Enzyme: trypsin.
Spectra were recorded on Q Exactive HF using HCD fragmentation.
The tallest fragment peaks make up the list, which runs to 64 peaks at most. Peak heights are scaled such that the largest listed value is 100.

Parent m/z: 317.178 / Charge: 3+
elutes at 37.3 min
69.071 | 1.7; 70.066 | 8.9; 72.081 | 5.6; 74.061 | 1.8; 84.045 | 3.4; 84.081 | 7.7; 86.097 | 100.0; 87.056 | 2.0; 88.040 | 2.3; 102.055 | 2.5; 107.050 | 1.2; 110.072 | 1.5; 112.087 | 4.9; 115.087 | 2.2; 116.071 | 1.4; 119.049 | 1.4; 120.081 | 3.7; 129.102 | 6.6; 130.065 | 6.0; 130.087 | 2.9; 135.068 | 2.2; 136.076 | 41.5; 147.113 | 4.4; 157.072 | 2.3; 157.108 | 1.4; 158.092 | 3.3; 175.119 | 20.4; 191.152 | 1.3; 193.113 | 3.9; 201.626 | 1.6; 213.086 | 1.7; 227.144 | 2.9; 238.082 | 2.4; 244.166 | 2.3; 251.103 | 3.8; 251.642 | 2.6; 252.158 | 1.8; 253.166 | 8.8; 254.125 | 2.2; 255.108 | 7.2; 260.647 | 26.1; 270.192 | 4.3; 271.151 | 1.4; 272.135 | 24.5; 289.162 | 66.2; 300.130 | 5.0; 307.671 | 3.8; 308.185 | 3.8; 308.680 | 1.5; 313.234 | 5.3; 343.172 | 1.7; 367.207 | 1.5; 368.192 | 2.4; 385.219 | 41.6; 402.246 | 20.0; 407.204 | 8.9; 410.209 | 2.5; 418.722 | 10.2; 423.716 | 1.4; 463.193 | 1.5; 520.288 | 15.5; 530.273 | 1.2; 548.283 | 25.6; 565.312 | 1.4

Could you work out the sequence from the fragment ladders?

The neutral mass is 948.512 Da for the 3+ precursor at m/z 317.178.

y series from the C-terminal end, starting value H2O + H+ (19.018):
y1 175.119: +156.101 = R
y2 289.162: +114.043 = N
y3 402.246: +113.084 = L/I
y4 565.312: +163.066 = Y
From the final y ion to the full peptide (MH+): 384.21 = residues not identified by this step

b series, reading in from the N-terminus, initial value a proton (1.007):
b2 270.192: +269.185 = a gap (could be L/I + R, in either order)
b3 385.219: +115.027 = D
b4 548.283: +163.064 = Y
From the last b ion to the whole peptide (MH+, less water): 383.23 = residues not identified by this step

What the steps support is {269.185}DYLNR; they leave the rest open. Read L as L or I.

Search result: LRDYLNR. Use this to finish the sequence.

269.185 = LR (calculated 269.185)
Its calculated mass is 948.514 Da, and the precursor gives 948.512.

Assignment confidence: 99%
Fragment assignments: 86.10 -> imm. L/I; 87.06 -> imm. N; 88.04 -> imm. D; 112.09 -> imm. R-NH3; 136.08 -> imm. Y; 157.11 -> y(1)-H2O; 158.09 -> y(1)-NH3; 175.12 -> y(1); 193.11 -> b(3)++; 201.63 -> y(3)++; 253.17 -> b(2)-NH3; 270.19 -> b(2); 271.15 -> y(2)-H2O; 272.14 -> y(2)-NH3; 289.16 -> y(2); 367.21 -> b(3)-H2O; 368.19 -> b(3)-NH3; 385.22 -> b(3); 402.25 -> y(3); 410.21 -> y(6)-NH3++; 418.72 -> y(6)++; 520.29 -> a(4); 530.27 -> b(4)-H2O; 548.28 -> b(4); 565.31 -> y(4)